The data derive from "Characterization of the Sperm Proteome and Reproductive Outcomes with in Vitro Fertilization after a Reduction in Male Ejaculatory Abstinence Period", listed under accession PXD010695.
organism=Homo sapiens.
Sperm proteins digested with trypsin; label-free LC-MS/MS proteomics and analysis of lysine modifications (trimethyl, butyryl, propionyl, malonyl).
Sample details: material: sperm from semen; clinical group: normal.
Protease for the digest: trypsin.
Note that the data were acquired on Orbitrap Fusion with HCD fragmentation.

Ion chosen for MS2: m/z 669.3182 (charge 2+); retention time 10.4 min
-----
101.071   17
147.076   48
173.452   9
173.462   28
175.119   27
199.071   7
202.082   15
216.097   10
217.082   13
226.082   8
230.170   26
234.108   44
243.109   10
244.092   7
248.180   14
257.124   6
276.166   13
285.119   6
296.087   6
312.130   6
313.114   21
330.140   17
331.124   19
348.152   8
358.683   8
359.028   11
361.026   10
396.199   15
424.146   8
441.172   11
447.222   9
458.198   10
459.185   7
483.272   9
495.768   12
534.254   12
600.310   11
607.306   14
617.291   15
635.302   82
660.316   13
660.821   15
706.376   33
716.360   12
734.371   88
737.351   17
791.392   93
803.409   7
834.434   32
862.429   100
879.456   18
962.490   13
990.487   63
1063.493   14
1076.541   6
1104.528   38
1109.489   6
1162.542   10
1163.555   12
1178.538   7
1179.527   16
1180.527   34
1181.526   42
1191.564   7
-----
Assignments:
* 147.076 = y1 +Q
* 234.108 = y2 +S
* 348.152 = y3 +N
* 447.222 = b2 +(tmt)-GC(cam)
* 534.254 = b3 +S
* 635.302 = b4 +T
* 734.371 = b5 +V
* 791.392 = b6 +G
* 862.429 = b7 +A
* 990.487 = b8 +Q
* 1104.528 = b9 +N
* 1191.564 = b10 +S
* 216.097 = y2-H2O
* 217.082 = y2-NH3
* 330.140 = y3-H2O
* 331.124 = y3-NH3
* 458.198 = y4-H2O
* 459.185 = y4-NH3
* 617.291 = b4-H2O
* 716.360 = b5-H2O
* 607.306 = a4
* 706.376 = a5
* 834.434 = a7
* 962.490 = a8
* 1076.541 = a9
* 660.316 = parent-H2O^2+
* 202.082 = internal NS
* 243.109 = internal QN
* 257.124 = internal GAQ
* 101.071 = immonium Q
* 230.170 = tag ion
* 660.821 = parent-H2O^2+ M+1
Top candidate: (tmt)-GC(cam)STVGAQNSQ [99%]
Modifications: a TMT 6/10/11-plex tag on the N-terminus and carbamidomethylation on C2; Elemental formula: C49[13C]4H89N16[15N]O21S; Theoretical neutral mass: 1336.6244 Da; Share of listed intensity explained: 68%; Cleavages seen: 9 of 10; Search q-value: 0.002; Source protein: CD177 antigen (CD177, Q8N6Q3); Protein positions: 264-274; Taxon: Homo sapiens; Peptide ends: one end was not made by the enzyme